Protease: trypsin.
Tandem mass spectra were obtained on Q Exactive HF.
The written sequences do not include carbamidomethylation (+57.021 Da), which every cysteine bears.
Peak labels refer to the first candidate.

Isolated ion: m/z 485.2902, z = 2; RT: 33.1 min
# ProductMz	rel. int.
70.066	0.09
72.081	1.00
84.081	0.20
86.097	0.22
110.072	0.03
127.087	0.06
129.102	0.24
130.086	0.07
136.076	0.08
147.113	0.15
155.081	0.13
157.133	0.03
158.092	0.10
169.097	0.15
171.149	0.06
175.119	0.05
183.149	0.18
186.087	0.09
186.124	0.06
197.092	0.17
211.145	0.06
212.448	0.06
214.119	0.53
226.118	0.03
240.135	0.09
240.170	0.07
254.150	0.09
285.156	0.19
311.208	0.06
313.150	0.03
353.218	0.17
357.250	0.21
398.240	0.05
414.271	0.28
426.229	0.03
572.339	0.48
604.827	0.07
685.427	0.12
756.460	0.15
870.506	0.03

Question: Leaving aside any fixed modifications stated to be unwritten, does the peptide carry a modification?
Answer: No modification to report.

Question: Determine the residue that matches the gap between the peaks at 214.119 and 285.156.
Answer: The two peaks differ by 71.037; this matches alanine (A), residue mass 71.037.

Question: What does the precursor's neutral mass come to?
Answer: Taking the proton mass 1.00728 off the m/z and then multiplying by 2 gives 968.566 Da.

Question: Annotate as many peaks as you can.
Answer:
* 147.113 = y1
* 357.250 = y3
* 414.271 = y4
* 572.339 = y6
* 685.427 = y7
* 756.460 = y8
* 870.506 = y9
* 214.119 = b2
* 285.156 = b3
* 398.240 = b4
* 129.102 = y1-H2O
* 130.086 = y1-NH3
* 197.092 = b2-NH3
* 186.124 = a2
* 127.087 = int(GP-CO)
* 155.081 = int(GP)
* 158.092 = int(NA-CO)
* 183.149 = int(PI-CO)
* 186.087 = int(NA)
* 211.145 = int(PI)
* 226.118 = int(AGP)
* 313.150 = int(SAGP)
* 70.066 = P immonium
* 72.081 = V immonium
* 84.081 = K-NH3 immonium
* 86.097 = L/I immonium

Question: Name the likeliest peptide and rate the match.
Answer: VNAISAGPIK, confident

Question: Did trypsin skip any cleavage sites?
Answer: Missed sites: 0.

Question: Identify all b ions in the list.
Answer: b2, b3 and b4.